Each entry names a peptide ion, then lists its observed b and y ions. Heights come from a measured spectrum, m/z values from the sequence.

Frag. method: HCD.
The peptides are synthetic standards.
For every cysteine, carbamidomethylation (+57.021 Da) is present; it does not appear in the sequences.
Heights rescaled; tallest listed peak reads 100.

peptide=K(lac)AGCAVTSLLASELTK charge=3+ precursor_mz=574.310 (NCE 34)
147.113: 30 <y1>
248.160: 25 <y2>
272.160: 12 <b2>
329.182: 18 <b3>
361.245: 16 <y3>
490.287: 7 <y4>
577.319: 43 <y5>
648.356: 100 <y6>
737.385: 5 <b14++>
761.440: 85 <y7>
874.524: 11 <y8>
961.556: 16 <y9>
1062.604: 16 <y10>

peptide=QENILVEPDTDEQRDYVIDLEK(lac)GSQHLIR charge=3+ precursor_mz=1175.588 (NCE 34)
175.119: 62 <y1>
258.108: 44 <b2>
288.203: 25 <y2>
372.151: 66 <b3>
485.235: 39 <b4>
891.911: 32 <b15++>
1136.090: 21 <y18++>
1244.127: 39 <y20++>
1252.701: 71 <y10>
1350.167: 100 <y22++>
1414.688: 31 <y23++>
1464.223: 33 <y24++>
1520.765: 28 <y25++>

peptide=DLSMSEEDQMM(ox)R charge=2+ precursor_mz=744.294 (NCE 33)
175.119: 31 <y1>
229.118: 89 <b2>
316.150: 65 <b3>
322.154: 12 <y2>
447.191: 4 <b4>
453.195: 12 <y3>
534.223: 4 <b5>
581.253: 23 <y4>
696.280: 28 <y5>
825.323: 47 <y6>
954.366: 36 <y7>
1041.398: 100 <y8>
1172.438: 23 <y9>
1259.470: 25 <y10>